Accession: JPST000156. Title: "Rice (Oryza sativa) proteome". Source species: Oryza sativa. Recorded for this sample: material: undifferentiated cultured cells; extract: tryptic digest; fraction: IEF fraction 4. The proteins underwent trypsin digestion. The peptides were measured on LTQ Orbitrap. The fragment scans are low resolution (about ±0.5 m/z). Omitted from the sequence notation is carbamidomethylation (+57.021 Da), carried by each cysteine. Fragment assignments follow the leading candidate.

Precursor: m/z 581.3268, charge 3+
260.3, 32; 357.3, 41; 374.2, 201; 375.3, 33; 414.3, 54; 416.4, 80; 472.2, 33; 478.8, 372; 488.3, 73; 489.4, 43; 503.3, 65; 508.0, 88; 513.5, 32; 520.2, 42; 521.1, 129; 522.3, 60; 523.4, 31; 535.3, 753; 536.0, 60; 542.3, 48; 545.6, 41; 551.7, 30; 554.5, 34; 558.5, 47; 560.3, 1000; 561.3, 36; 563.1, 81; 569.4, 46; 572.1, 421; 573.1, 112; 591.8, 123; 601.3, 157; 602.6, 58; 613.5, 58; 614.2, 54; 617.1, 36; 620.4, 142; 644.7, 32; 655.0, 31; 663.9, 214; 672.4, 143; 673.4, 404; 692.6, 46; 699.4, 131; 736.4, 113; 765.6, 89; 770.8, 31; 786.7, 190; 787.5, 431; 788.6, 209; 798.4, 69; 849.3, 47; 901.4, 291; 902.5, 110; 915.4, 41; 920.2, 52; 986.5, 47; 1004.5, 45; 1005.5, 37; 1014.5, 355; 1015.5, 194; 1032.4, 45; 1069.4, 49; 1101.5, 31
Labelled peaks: 416.4 [y4], 503.3 [y5], 560.3 [y6], 673.4 [y7], 915.4 [y9], 572.1 [y11^2], 765.6 [y14^2], 699.4 [b6], 478.8 [b8^2], 535.3 [b9^2], 591.8 [b10^2], 620.4 [b11^2], 663.9 [b12^2], 692.6 [b13^2], 542.3 [y6-H2O], 561.3 [y6 isotope]
Likeliest peptide: IVHHIVQELLGSGPDK
How sure: firm
Modified residues: none
Formula: C78H128N22O23
Calculated mass: 1740.9523 Da
Share of listed intensity explained: 48%
Cleavages seen: 10 of 15
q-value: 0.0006
Residues whose order the peaks leave open: I1-V2, H3-I5, P14-K16